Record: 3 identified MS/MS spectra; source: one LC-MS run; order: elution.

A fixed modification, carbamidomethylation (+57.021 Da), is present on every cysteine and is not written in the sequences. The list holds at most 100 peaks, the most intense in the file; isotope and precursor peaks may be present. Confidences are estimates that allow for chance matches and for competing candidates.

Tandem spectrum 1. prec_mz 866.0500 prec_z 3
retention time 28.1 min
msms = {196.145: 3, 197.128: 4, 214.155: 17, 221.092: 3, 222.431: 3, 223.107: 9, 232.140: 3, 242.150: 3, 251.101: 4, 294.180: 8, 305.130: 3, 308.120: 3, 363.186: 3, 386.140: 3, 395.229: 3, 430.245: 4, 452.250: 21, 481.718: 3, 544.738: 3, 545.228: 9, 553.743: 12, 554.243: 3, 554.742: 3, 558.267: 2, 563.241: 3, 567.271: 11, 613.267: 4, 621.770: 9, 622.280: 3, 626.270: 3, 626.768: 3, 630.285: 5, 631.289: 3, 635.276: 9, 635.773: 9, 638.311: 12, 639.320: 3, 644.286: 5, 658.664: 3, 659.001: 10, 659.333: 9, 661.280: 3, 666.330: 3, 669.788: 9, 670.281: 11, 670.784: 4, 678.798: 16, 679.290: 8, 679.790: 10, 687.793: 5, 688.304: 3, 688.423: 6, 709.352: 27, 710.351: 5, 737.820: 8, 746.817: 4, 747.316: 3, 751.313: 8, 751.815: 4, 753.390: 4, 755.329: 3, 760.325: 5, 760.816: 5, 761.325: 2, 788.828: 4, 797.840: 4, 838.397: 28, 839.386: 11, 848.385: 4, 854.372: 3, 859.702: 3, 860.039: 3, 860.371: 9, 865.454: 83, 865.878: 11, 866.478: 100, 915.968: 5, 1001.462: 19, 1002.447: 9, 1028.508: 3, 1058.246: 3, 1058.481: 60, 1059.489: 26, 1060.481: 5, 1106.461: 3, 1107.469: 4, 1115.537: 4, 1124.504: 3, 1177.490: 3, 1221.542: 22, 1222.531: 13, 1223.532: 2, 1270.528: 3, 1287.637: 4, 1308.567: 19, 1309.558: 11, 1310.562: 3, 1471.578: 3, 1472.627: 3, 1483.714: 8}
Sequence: QIDKHNEDGSYSYGYEAADGTFK selected as M+1, probability 99%
Monoisotopic mass: 2594.1197 Da
Neutral mass: 2595.128 Da (M+1 peak)
Explained peaks: 1058.481 is y10+, 838.397 is y8+, 709.352 is y7+, 1059.489 is y10+ isotope, 1221.542 is y11+, 452.250 is y4+, 1308.567 is y12+, 1001.462 is y9+, 214.155 is a2+, 678.798 is b12-H2O++, 638.311 is y6+, 553.743 is b10-H2O++, 567.271 is y5+, 679.790 is b12-NH3++ isotope, 223.107 is internal SY-CO, 860.371 is precursor-H2O+++ 2nd isotope, 635.773 is b11-NH3++, 635.276 is b11-H2O++, 679.290 is b12-NH3++, 294.180 is y2+, 710.351 is y7+ isotope, 760.816 is b13-NH3++, 687.793 is b12++, 760.325 is b13-H2O++, 644.286 is b11++, 848.385 is b7-NH3+, 251.101 is internal SY, 1107.469 is b10-NH3+, 788.828 is b14-H2O++, 797.840 is b14++, 554.243 is b10-H2O++ isotope, 859.702 is precursor-H2O+++, 242.150 is b2+, 860.039 is precursor-H2O+++ isotope, 554.742 is b10-H2O++ 2nd isotope, 1270.528 is b11-NH3+, 481.718 is b8-H2O++, 221.092 is internal YG, 395.229 is y3+, 1177.490 is y21++, 1124.504 is b10+, 639.320 is y6+ isotope, 761.325 is b13-NH3++ isotope

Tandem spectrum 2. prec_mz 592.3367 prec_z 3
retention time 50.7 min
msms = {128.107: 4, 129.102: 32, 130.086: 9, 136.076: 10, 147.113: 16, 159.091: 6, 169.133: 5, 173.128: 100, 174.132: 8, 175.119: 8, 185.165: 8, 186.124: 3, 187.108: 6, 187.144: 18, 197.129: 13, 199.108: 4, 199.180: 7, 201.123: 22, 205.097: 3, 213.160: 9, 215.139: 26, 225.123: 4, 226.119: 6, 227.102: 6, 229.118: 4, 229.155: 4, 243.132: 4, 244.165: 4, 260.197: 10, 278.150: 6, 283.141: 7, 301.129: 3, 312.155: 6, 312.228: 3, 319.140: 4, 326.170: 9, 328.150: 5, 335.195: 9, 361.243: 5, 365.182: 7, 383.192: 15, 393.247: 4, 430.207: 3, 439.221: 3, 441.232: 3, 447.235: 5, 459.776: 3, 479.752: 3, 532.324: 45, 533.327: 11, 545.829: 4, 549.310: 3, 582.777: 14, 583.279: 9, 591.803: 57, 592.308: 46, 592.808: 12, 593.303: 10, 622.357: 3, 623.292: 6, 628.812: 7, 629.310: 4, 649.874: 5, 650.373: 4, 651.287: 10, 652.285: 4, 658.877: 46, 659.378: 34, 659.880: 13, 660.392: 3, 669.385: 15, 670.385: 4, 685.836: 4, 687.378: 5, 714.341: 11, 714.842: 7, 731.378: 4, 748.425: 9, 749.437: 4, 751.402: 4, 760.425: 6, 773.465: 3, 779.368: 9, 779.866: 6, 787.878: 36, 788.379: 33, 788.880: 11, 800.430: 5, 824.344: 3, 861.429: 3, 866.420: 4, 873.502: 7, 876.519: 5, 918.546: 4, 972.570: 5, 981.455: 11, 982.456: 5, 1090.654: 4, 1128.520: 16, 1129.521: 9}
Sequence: EITIPETIKPVIYEK selected as M+2, probability 90%
Monoisotopic mass: 1771.9972 Da
Neutral mass: 1773.988 Da (M+2 peak)
Explained peaks: 658.877 is y11++, 659.378 is y11++ isotope, 129.102 is y1-H2O+, 215.139 is a2+, 147.113 is y1+, 659.880 is y11++ 2nd isotope, 136.076 is Imm-Y, 130.086 is y1-NH3+, 748.425 is y6+, 326.170 is b3-H2O+, 876.519 is y7+, 972.570 is y8-NH3+, 649.874 is y11-H2O++, 1090.654 is y9+, 545.829 is y9++, 225.123 is b2-H2O+, 243.132 is b2+, 650.373 is y11-H2O++ isotope, 439.221 is y3+

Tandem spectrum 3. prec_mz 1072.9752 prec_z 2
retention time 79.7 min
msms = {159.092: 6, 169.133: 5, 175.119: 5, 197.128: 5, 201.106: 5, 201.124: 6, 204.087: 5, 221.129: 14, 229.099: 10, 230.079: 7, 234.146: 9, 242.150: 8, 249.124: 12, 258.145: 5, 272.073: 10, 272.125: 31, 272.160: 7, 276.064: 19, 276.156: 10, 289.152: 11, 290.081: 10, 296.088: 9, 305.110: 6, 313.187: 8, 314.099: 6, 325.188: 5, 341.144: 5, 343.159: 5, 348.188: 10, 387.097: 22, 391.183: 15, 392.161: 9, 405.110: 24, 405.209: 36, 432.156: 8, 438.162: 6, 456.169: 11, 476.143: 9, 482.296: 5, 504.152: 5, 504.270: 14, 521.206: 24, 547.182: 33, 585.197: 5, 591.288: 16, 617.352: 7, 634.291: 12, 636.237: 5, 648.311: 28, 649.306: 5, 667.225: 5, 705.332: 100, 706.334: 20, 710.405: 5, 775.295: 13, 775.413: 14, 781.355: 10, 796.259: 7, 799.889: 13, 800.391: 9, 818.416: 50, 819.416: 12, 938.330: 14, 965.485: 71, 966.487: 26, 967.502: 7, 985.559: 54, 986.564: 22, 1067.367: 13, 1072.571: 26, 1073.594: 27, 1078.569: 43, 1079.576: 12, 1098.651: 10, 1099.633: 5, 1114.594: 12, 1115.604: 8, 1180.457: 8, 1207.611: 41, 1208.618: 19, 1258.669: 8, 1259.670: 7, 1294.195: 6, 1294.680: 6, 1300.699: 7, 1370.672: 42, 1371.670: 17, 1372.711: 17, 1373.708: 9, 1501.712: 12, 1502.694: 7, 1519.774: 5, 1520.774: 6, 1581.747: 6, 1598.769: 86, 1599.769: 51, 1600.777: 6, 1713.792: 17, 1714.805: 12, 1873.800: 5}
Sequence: AAECDPMYEIFLGGWGNSK, probability 99%
Monoisotopic mass: 2143.9343 Da
Precursor error: +0.7 ppm
Neutral mass: 2143.936 Da
Explained peaks: 705.332 is y7+, 1598.769 is y14+, 965.485 is y9+, 1599.769 is y14+ isotope, 818.416 is y8+, 1078.569 is y10+, 1370.672 is y12+, 1207.611 is y11+, 405.209 is y4+, 547.182 is b5+, 272.125 is b3+, 648.311 is y6+, 966.487 is y9+ isotope, 521.206 is internal PMYE, 405.110 is internal ECD, 387.097 is internal ECD-H2O, 706.334 is y7+ isotope, 276.064 is internal CD, 1208.618 is y11+ isotope, 1713.792 is y15+, 1371.670 is y12+ isotope, 591.288 is y5+, 938.330 is b8+, 799.889 is y14++, 819.416 is y8+ isotope, 1079.576 is y10+ isotope, 1714.805 is y15+ isotope, 634.291 is internal PMYEI, 1501.712 is y13+, 229.099 is internal PM, 781.355 is internal PMYEIF, 272.073 is internal EC-H2O, 290.081 is internal EC, 348.188 is y3+, 476.143 is internal AECD, 800.391 is y14++ isotope, 392.161 is internal PMY, 234.146 is y2+, 432.156 is b4+, 1180.457 is b10+, 159.092 is Imm-W, 1600.777 is y14+ 2nd isotope, 1581.747 is y14-NH3+, 201.106 is internal PM-CO

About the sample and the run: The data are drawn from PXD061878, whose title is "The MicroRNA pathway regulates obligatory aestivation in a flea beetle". Organism: Psylliodes chrysocephalus. Recorded for this sample: material: whole body, adult females (pool of 4). Proteins were cut into peptides with trypsin. Which instrument and fragmentation? Q Exactive and HCD.